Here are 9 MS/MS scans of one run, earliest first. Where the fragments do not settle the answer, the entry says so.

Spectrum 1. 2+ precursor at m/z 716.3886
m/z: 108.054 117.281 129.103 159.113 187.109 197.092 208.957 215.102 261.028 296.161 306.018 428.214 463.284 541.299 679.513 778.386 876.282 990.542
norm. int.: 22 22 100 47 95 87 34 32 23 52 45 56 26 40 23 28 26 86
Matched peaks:
187.109 a2
197.092 b2-18
428.214 b4
296.161 b3-18
541.299 b5
215.102 b2
778.386 y7
463.284 y4
Hits:
1. [+42.0106]-ATVNLLGEEKKST (low)

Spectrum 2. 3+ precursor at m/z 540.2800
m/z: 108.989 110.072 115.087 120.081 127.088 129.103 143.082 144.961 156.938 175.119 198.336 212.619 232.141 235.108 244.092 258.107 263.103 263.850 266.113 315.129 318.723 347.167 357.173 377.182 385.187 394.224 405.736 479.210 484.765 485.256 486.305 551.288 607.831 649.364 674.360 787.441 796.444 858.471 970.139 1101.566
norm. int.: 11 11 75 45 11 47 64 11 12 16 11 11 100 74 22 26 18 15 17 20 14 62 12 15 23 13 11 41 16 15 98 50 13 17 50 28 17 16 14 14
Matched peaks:
232.141 y2
115.087 a2
235.108 internal DF-28
143.082 b2
347.167 y3
674.360 y6
551.288 y10^2
120.081 F immonium
787.441 y7
258.107 b3
244.092 internal DQ
315.129 internal DQA
263.103 internal DF
175.119 y1
858.471 y8
485.256 y9-17^2
1101.566 y10
607.831 y11^2
394.224 y7^2
Hits:
1. AADFIDQALAQKN[+0.9840]GR (high)
Theoretical neutral mass: 1617.8111 Da
Mass error: +4.4 ppm

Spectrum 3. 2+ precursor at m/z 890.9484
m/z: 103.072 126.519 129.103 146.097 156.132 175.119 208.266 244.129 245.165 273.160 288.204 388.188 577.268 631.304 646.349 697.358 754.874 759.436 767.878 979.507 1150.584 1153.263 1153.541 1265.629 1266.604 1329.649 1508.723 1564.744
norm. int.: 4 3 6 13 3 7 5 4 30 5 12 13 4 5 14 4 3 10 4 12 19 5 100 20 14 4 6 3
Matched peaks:
245.165 a2
1265.629 y12
1150.584 y11
646.349 y6
388.188 b3
288.204 y2
979.507 y9
759.436 y7
175.119 y1
1508.723 y14
631.304 b5
273.160 b2
697.358 y13^2
244.129 internal DK
754.874 y14^2
Hits:
1. [+26.0157]-VFDKDGNGYISAAELR (fairly high)
Theoretical neutral mass: 1779.8792 Da
Mass error: +1.7 ppm

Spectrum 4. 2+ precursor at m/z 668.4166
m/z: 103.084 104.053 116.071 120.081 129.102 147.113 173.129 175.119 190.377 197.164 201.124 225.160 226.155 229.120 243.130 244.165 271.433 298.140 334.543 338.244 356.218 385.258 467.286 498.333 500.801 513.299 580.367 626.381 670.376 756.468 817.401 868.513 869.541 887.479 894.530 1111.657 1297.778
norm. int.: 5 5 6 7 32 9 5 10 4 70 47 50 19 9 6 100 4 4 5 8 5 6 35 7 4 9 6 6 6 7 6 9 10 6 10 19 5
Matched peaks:
244.165 y2
197.164 a2
225.160 b2
467.286 b4
129.102 y1-18
226.155 y2-18
894.530 b8
869.541 y8
147.113 y1
338.244 b3
580.367 b5
356.218 internal LEL
Hits:
1. [+26.0157]-VVLELKADVVPK (fairly high)
Theoretical neutral mass: 1334.8173 Da
Mass error: +1.0 ppm

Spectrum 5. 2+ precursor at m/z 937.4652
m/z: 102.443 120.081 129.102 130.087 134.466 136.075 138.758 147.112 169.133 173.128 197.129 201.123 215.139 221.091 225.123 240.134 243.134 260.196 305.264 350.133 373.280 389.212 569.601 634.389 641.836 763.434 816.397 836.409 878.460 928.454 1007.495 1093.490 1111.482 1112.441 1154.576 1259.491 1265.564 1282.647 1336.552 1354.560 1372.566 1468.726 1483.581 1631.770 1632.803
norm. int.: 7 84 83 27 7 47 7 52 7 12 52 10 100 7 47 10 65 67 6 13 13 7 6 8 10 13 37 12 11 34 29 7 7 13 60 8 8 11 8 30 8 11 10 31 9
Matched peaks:
215.139 a2
120.081 F immonium
129.102 y1-18
260.196 y2
243.134 b2
1154.576 y9
147.112 y1
225.123 b2-18
136.075 Y immonium
816.397 y13^2
928.454 p-18^2
1631.770 y13
1354.560 b11
1007.495 y8
130.087 y1-17
763.434 y6
350.133 internal YGE
373.280 y3
878.460 y7
1468.726 y12
1282.647 y10
641.836 y10^2
634.389 y5
1336.552 b11-18
1093.490 b9-18
1111.482 b9
221.091 internal YG
Hits:
1. [+42.0106]-SIYGEKFEDENFILK (fairly high)
Theoretical neutral mass: 1872.9145 Da
Mass error: +0.7 ppm

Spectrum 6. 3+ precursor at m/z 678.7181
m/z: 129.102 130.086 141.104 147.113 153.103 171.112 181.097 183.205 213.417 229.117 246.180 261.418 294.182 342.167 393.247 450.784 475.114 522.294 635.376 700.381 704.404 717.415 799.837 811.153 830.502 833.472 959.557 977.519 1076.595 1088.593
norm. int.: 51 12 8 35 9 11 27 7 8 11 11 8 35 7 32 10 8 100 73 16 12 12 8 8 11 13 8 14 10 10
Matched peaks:
522.294 b5
635.376 b6
129.102 y1-18
294.182 b3
147.113 y1
393.247 b4
181.097 b2
700.381 y12^2
833.472 b8
717.415 y6
130.086 y1-17
830.502 y7
229.117 internal VE
246.180 y2
171.112 internal GI
1088.593 y9
153.103 a2
959.557 y8
Hits:
1. [+26.0157]-PGIVELPTLEELKVDEVK (fairly high)
Theoretical neutral mass: 2033.1296 Da
Mass error: +1.4 ppm

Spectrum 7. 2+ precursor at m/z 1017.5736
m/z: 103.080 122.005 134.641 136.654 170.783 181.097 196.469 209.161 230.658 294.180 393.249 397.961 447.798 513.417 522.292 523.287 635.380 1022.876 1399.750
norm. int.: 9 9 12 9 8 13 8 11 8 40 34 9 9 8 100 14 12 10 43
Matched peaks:
522.292 b5
1399.750 y12
294.180 b3
393.249 b4
181.097 b2
635.380 b6
Hits:
1. [+26.0157]-PGIVELPTLEELKVDEVK (low)

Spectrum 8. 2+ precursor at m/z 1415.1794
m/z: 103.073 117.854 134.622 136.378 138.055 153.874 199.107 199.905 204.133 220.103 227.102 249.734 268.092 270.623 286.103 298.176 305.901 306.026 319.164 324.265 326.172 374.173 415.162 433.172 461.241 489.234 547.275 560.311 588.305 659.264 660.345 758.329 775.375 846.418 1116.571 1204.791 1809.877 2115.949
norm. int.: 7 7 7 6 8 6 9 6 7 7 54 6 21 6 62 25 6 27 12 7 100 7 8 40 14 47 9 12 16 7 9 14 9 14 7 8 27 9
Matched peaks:
326.172 internal PEV
286.103 b2
489.234 internal PEVY
433.172 b3
1809.877 y16
298.176 internal VPT
268.092 b2-18
846.418 y8
758.329 b6
461.241 internal YVPT
319.164 y3
547.275 y5
775.375 y7
660.345 y6
415.162 b3-18
659.264 b5
204.133 y2
Hits:
1. [+42.0106]-DQFPEVYVPTVFENYIADIEVDGK (very low)

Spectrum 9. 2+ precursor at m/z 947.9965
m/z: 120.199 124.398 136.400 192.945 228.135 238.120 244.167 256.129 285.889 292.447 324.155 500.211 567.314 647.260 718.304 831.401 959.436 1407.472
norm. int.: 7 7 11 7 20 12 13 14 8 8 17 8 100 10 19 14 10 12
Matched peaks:
567.314 y5
228.135 a2
718.304 b6
324.155 internal EPP
831.401 b7
256.129 b2
244.167 y2
238.120 b2-18
647.260 b5
500.211 b4-18
Hits:
1. [+42.0106]-NVFDEAILAALEPPEPK (low)

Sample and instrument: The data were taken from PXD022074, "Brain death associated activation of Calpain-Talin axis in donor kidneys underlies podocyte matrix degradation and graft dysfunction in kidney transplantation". This sample is of Homo sapiens origin. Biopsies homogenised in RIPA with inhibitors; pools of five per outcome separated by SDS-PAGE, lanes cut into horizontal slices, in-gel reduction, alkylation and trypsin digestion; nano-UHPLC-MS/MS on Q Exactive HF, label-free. Proteolysis: trypsin. The data come from Q Exactive HF.